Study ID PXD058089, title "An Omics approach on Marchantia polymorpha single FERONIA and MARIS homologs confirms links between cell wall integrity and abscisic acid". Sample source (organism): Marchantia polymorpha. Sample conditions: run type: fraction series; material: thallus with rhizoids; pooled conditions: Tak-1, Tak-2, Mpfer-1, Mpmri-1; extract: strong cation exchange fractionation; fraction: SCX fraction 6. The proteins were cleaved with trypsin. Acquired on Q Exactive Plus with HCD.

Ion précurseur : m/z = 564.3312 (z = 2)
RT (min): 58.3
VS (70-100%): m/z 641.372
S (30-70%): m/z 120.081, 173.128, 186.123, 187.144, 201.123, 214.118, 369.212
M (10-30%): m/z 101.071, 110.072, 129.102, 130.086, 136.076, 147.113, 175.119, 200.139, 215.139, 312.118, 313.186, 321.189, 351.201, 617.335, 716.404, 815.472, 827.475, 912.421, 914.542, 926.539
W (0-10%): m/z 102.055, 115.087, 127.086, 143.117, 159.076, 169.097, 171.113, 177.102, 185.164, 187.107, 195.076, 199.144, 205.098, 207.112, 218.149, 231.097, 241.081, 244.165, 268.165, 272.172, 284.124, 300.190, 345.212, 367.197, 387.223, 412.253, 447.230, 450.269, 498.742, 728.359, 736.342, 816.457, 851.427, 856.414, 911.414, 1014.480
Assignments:
175.12  y1+ +R
447.23  y5+
617.34  y7+ +GL
716.40  y8+ +V
815.47  y9+ +V
914.54  y10+ +V
214.12  b2+ +NV
313.19  b3+ +V
412.25  b4+ +V
186.12  a2+
Best hit: NVVVVGLGASGR 0.99
Modifications: none
Chemical formula: C48H86N16O15
Calculated monoisotopic mass: 1126.6459 Da
Intensity explained: 23%
Cleavages seen: 6 of 11
Order taken from the database: N1-V2, G6-L7, G8-G11